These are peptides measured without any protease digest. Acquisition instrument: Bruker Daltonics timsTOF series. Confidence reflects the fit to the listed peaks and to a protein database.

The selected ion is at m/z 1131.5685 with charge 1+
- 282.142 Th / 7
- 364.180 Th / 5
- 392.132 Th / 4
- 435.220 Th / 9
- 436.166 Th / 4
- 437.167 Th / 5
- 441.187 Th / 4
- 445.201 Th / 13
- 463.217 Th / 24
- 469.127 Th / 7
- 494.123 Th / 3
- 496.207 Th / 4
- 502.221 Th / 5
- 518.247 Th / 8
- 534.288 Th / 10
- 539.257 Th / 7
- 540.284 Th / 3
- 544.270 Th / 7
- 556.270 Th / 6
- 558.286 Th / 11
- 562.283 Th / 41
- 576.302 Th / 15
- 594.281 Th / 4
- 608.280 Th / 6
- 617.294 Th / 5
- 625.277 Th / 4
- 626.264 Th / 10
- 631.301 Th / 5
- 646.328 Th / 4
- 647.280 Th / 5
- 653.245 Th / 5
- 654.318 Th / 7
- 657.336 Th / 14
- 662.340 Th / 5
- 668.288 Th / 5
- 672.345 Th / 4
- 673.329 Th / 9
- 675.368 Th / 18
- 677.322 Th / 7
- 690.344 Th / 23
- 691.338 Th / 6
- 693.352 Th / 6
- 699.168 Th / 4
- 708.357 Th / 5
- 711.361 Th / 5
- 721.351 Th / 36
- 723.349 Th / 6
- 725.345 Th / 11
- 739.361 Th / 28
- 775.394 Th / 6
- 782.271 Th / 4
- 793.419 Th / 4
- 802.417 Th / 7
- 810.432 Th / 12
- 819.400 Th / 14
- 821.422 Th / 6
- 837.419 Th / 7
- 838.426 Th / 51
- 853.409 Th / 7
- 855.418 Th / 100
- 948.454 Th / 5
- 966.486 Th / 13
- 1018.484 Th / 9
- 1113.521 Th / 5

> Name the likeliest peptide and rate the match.
1. IYPTTYVQF (prob. 99%)

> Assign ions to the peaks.
* 556.270 = y4
* 855.418 = y7
* 1018.484 = y8
* 576.302 = b5
* 739.361 = b6
* 838.426 = b7
* 966.486 = b8
* 539.257 = y4-NH3
* 837.419 = y7-H2O
* 558.286 = b5-H2O
* 721.351 = b6-H2O
* 711.361 = a6
* 810.432 = a7
* 364.180 = internal-TYV
* 463.217 = internal-YPTT
* 562.283 = internal-PTTYV
* 690.344 = internal-PTTYVQ
* 691.338 = internal-PTTYVQ isotope

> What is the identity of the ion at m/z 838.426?
The ion b7 gives the peak at m/z 838.426; it corresponds to the first 7 residues (IYPTTYV), charge 1+.